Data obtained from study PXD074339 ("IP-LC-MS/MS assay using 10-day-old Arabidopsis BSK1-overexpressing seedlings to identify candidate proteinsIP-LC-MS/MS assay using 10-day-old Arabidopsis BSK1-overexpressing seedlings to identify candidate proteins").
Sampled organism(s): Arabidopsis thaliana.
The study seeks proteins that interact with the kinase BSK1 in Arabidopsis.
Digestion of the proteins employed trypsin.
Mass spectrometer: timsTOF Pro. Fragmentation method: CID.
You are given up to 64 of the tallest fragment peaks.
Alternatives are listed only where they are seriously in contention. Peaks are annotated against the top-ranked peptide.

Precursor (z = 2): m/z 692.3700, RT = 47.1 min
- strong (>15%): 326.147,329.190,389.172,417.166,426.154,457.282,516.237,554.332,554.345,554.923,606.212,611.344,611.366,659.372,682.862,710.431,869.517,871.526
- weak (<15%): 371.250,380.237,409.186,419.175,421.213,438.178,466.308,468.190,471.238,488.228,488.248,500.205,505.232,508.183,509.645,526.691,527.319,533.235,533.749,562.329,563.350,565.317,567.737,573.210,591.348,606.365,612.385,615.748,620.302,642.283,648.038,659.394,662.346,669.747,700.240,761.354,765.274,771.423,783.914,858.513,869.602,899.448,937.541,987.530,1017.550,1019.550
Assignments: 457.282 y5+; 554.332 y6+ +P; 611.344 y7+ +G; 710.431 y8+ +V
Assignment: GPVLC[+57.0215]FVGPPGVGK
Estimated probability: 90%
Mods: carbamidomethylation on C5 | Share of listed intensity explained: 8% | Bonds covered: 4 of 13 | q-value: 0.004